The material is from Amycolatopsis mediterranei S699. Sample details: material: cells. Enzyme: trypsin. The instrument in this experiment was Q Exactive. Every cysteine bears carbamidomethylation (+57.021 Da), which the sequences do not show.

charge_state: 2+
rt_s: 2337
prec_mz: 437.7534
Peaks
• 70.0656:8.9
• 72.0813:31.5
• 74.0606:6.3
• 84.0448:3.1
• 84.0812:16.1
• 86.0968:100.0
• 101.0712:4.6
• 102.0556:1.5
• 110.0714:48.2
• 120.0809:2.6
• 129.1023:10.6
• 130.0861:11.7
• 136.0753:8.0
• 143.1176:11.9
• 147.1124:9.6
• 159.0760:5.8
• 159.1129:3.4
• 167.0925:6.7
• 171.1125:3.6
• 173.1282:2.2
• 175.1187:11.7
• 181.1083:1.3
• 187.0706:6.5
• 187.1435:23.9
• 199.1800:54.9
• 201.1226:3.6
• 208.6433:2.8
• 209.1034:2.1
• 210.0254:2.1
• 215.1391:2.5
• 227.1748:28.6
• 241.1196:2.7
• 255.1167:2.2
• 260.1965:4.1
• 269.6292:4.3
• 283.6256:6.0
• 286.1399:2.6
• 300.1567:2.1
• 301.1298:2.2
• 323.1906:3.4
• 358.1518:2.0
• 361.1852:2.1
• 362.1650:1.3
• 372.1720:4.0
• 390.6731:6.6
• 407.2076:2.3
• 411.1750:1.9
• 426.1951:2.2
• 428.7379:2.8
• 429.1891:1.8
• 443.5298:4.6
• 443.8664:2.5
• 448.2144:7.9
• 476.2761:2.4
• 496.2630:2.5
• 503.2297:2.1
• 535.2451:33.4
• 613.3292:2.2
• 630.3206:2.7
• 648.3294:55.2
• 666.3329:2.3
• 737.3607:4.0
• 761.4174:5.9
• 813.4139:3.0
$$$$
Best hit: LLLSSGER
Chance of being right: 99%
Other contenders: none found
PTMs: none
Share of listed intensity explained: 52%
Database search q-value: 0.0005
Residues the ladder does not order: G6-E7
Peak assignments:
175.1187  y1
361.1852  y3
448.2144  y4
535.2451  y5
648.3294  y6
761.4174  y7
227.1748  b2
630.3206  y6-H2O
199.1800  a2
159.0760  internal-GE-CO
173.1282  internal-LS-CO
187.0706  internal-GE
201.1226  internal-LS
84.0448  imm. E-H2O
86.0968  imm. L/I
102.0556  imm. E